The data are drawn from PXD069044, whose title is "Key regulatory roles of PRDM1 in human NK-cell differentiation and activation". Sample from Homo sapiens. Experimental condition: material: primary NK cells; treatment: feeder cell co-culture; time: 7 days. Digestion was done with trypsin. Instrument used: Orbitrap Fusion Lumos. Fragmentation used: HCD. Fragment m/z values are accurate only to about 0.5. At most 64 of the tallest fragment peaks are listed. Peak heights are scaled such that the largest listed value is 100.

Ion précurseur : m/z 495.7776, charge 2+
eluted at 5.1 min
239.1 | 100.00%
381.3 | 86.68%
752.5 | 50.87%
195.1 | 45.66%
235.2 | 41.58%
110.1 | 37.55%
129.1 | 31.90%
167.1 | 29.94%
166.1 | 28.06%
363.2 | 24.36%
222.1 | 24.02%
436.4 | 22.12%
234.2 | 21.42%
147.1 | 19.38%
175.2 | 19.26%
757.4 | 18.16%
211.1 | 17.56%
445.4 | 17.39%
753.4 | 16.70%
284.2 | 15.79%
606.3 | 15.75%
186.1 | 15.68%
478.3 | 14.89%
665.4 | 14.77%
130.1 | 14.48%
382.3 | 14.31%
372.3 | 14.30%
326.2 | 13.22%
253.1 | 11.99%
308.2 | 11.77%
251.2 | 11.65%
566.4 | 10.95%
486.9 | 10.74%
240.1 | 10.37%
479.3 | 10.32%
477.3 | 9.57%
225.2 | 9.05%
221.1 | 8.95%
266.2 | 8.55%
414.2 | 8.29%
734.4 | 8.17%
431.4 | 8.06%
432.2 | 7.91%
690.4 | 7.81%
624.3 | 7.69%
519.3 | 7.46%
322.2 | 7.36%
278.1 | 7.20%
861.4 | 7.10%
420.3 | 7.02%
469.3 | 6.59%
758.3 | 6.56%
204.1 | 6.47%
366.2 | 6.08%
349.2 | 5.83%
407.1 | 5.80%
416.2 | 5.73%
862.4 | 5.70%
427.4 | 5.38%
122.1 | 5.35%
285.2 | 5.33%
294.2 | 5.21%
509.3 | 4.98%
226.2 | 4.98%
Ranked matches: {"THSVGKPHK": 0.99}
Share of listed intensity explained: 50%; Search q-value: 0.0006; Observed mass: 989.541 Da; Order taken from the database: none
Identified fragments: y1 +K = 147.1, y2 +H = 284.2, y3 +P = 381.3, y4 +K = 509.3, y5 +G = 566.4, y6 +V = 665.4, y7 +S = 752.5, y8++ +H = 445.4, b2 +TH = 239.1, b3 +S = 326.2, y1-H2O = 129.1, y2-H2O = 266.2, y3-H2O = 363.2, y7-H2O = 734.4, b2-H2O = 221.1, b3-H2O = 308.2, b7-NH3 = 690.4, a2 = 211.1, precursor-H2O++ = 486.9, imm(H) = 110.1, y3 M+1 = 382.3, y7 M+1 = 753.4